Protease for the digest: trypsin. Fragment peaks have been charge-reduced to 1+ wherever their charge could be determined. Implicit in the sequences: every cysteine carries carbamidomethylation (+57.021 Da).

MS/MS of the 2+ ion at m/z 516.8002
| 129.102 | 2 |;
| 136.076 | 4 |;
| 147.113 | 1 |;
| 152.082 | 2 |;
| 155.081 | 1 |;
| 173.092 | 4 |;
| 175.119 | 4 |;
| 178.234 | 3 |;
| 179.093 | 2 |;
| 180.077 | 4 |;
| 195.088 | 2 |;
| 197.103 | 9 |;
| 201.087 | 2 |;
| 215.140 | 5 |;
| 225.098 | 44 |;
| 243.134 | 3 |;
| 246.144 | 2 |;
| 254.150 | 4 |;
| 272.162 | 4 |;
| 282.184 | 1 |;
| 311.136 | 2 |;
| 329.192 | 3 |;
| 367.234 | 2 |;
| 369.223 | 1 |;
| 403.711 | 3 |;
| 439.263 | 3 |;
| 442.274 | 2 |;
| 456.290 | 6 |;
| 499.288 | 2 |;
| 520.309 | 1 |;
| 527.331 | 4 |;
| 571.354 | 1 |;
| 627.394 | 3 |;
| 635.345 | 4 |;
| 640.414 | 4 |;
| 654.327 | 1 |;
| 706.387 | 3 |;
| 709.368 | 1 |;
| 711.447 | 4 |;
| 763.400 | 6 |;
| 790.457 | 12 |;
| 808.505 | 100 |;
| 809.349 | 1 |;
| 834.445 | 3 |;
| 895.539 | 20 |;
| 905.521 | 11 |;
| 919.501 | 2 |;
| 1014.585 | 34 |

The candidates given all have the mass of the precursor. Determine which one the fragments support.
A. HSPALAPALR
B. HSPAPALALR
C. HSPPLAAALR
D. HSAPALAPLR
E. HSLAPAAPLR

Option A: HSPALAPALR. Looking at matched b and y ions, we get 8 for A, 6 for B, 5 for C, 6 for D and 6 for E.

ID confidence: 99%
Peaks accounted for: 175.119: y1 | 197.103: a2 | 225.098: b2 | 282.184: int PAL | 439.263: y4-NH3 | 456.290: y4 | 527.331: y5 | 640.414: y6 | 711.447: y7 | 808.505: y8 | 895.539: y9